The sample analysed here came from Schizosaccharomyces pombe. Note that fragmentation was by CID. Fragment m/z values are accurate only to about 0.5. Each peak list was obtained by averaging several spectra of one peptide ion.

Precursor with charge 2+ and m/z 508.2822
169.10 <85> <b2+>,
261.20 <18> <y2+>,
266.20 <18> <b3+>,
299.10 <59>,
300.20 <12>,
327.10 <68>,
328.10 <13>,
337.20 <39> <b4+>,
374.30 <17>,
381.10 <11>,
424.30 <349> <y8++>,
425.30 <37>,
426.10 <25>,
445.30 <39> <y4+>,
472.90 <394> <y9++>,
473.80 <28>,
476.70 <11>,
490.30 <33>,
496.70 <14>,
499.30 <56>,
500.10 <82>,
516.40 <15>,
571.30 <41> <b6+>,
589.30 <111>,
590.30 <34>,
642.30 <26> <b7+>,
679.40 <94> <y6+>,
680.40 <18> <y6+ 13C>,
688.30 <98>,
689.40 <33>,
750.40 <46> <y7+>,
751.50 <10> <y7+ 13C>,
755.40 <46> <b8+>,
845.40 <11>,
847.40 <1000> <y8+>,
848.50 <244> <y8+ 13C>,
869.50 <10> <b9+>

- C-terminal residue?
  Lysine [K].

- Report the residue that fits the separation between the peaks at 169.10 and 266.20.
  With a residue mass of 97.05, proline (P) matches the gap of 97.10.

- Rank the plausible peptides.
  APPAYAAINK
Match confidence: confident, 99%